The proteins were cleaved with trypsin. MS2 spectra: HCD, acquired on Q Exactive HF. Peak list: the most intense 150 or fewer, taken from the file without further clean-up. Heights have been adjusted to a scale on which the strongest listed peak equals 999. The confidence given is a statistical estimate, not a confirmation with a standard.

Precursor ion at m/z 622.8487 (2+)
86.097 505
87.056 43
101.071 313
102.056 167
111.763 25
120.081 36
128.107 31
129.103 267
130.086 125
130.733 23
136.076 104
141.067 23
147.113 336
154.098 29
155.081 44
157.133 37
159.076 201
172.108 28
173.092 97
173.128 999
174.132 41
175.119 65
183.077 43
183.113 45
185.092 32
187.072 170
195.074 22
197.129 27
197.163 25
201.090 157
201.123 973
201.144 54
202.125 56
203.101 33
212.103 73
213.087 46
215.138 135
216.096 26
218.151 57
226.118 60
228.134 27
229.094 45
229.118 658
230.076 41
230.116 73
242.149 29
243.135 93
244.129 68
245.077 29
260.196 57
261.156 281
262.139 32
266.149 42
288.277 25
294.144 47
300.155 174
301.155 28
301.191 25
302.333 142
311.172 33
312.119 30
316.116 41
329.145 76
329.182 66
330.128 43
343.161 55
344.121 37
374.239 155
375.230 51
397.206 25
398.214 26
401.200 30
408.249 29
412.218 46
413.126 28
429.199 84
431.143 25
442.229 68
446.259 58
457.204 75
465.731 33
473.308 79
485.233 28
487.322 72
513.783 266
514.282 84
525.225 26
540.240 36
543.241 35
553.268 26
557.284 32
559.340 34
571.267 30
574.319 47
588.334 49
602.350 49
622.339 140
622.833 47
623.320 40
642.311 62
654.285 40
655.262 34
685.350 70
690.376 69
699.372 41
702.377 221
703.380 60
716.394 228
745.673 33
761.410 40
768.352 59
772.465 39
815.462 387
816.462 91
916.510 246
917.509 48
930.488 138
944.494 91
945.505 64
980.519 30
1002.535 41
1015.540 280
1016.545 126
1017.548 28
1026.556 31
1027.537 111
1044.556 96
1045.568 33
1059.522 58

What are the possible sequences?
SIQTVNDNLIK
Estimated confidence: secure
Lower-ranked matches: n/a

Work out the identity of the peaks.
y1 = 147.11, y2 = 260.20, y4 = 487.32, y5 = 602.35, y6 = 716.39, y7 = 815.46, y8 = 916.51, b2 = 201.12, b3 = 329.18, y1-18 = 129.10, y1-17 = 130.09, y6-17 = 699.37, y9-18 = 1026.56, y9-17 = 1027.54, y9-18^2 = 513.78, b2-18 = 183.11, b3-18 = 311.17, b4-18 = 412.22, a2 = 173.13, QT-18 internal = 212.10, NL internal = 228.13, ND internal = 230.08, QT internal = 230.12, IQ internal = 242.15, VND internal = 329.15, DNL internal = 343.16, NDN internal = 344.12, NDNL internal = 457.20, Imm-L/I = 86.10, Imm-N = 87.06, Imm-Q = 101.07, a2 isotope = 174.13, b2 isotope = 202.13, y9-18^2 isotope = 514.28, y7 isotope = 816.46, y8 isotope = 917.51
Likely co-fragmented peptide: DAEDIQQALDK [z=2] - b2 = 187.07, y2 = 262.14, b3 = 316.12, b4 = 431.14, y4 = 446.26, y5 = 574.32, y6 = 702.38, y8 = 930.49